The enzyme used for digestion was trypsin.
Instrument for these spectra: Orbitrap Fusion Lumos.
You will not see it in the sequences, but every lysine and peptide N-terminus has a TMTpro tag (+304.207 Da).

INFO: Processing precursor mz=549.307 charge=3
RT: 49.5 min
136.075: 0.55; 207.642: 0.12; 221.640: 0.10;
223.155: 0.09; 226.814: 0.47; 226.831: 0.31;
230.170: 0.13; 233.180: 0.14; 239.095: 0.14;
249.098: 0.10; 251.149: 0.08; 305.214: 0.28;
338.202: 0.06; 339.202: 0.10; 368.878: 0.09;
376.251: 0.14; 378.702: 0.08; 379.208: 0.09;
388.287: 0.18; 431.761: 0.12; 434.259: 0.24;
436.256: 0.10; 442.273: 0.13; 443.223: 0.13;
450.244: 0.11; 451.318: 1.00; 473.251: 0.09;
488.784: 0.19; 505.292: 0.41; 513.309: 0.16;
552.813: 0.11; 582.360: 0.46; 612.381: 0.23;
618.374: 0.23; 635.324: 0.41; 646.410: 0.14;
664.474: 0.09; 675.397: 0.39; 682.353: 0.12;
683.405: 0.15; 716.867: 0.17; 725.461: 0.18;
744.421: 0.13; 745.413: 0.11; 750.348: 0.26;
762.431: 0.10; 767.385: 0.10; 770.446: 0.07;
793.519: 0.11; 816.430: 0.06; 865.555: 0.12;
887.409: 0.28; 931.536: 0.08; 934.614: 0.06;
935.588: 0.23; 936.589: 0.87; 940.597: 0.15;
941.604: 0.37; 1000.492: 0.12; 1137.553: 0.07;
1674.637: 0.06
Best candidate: AQ(+0.98)LGSNSTMK (99%)
Formula: C57[13C]14H122N14[15N]4O23S
Calculated mass: 1644.9002 Da
Precursor neutral mass: 1644.899 Da
Order not fixed by the main ion series: N6-S7
Peak identities: 305.214 whole tag, 376.251 b1, 451.318 y1, 505.292 b2, 582.360 y2, 618.374 b3, 675.397 b4, 683.405 y3, 744.421 b5-H2O, 762.431 b5